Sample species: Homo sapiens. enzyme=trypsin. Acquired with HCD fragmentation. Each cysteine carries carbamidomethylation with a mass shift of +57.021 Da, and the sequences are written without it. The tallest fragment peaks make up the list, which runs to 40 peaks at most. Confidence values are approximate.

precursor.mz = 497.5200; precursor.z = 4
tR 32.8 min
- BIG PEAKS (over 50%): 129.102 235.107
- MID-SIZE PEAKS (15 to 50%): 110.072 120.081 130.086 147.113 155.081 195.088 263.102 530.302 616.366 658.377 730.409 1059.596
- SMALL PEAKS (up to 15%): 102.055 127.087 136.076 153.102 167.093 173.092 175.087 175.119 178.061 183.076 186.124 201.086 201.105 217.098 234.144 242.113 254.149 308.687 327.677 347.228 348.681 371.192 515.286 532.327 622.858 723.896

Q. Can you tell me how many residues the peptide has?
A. 19 amino acid residues.

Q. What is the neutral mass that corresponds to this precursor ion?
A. Neutral mass = 4 × (m/z − 1.00728) = 1986.051 Da.

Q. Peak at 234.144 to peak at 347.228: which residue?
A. The two peaks differ by 113.084; this matches leucine or isoleucine (L/I), residue mass 113.084.

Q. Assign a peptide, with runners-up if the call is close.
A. EAVSGPMAGKPFRPQSLSK [0.90]

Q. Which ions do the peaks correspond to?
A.
  102.055 a(1)+
  120.081 imm(F)
  129.102 y(1)-H2O+
  130.086 y(1)-NH3+
  147.113 y(1)+
  173.092 a(2)+
  183.076 b(2)-H2O+
  201.086 b(2)+
  234.144 y(2)+
  242.113 internal SGP
  347.228 y(3)+
  515.286 y(14)+++
  530.302 y(9)++
  622.858 y(11)++
  658.377 y(12)++
  723.896 y(13)++
  1059.596 y(9)+

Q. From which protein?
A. Uncharacterized protein FLJ45252 (Q6ZSR9), residues 270 to 288.

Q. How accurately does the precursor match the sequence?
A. The calculated value is m/z 497.5162, and the resulting error is +7.6 ppm.

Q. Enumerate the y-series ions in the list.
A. y1, y2, y3, y9, y11, y12, y13 and y14.

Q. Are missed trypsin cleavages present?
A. It has none.